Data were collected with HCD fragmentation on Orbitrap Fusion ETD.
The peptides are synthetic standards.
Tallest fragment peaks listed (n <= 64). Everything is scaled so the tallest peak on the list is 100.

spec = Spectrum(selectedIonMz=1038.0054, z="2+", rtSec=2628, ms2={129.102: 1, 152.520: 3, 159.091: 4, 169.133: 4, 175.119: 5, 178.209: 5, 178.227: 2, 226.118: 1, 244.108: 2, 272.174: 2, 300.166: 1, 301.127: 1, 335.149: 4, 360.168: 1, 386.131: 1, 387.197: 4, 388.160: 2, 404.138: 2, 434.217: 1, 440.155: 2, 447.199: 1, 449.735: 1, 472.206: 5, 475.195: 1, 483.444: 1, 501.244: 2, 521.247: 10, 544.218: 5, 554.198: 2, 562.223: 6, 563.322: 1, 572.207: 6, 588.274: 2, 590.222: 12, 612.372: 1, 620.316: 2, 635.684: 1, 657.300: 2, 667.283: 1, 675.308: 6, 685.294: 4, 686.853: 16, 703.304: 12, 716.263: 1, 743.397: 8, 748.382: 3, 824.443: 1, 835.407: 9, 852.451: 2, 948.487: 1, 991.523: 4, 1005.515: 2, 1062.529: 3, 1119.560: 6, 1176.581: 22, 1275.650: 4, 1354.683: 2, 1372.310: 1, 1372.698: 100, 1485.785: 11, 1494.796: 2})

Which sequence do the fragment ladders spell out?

Precursor m/z 1038.0054 at 2+ works out to 2073.996 Da neutral mass.

From a start of water plus a proton (19.018), the y ions read from the C-terminal end:
y1 175.119: +156.101 = R
y2 335.149: +160.030 = C(+57.02)
y3 434.217: +99.068 = V
y4 521.247: +87.030 = S
y5 620.316: +99.069 = V
y6 748.382: +128.066 = Q
y7 835.407: +87.025 = S
y8 948.487: +113.080 = L/I
y9 1005.515: +57.028 = G
y10 1062.529: +57.014 = G
y11 1119.560: +57.031 = G
y12 1176.581: +57.021 = G
y13 1275.650: +99.069 = V
y14 1372.698: +97.048 = P
y15 1485.785: +113.087 = L/I
The whole peptide (MH+) lies 589.22 above the last y ion, matching a stretch that the mass alone does not identify

b-ion ladder, read starting at the N-terminus, from a single proton (1.007):
b ion 404.138: +403.131 = a stretch that the mass alone does not identify
b ion 590.222: +186.084 = W
b ion 703.304: +113.082 = L/I

These steps get as far as [403.131 Da]WLPVGGGGLSQVSVC(cam)R, leaving the gaps open. L = Leu or Ile.

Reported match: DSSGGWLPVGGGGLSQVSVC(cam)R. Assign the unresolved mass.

- DSSGG: calculated 403.134, observed 403.131
Its calculated mass is 2073.990 Da, and the precursor gives 2073.996.

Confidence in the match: 0.99
Annotation: imm(W) (159.091); y1 (175.119); int. GW (244.108); int. WL-CO (272.174); int. WL (300.166); int. GGW (301.127); y2 (335.149); b5-H2O (386.131); int. SGGW (388.160); b5 (404.138); y3 (434.217); y4 (521.247); a6 (562.223); b6-H2O (572.207); b6 (590.222); y5 (620.316); a7 (675.308); b7-H2O (685.294); y14^2 (686.853); b7 (703.304); y15^2 (743.397); y6 (748.382); y7 (835.407); y8 (948.487); y9 (1005.515); y10 (1062.529); y11 (1119.560); y12 (1176.581); y13 (1275.650); y14-H2O (1354.683); y14 (1372.698); y15 (1485.785)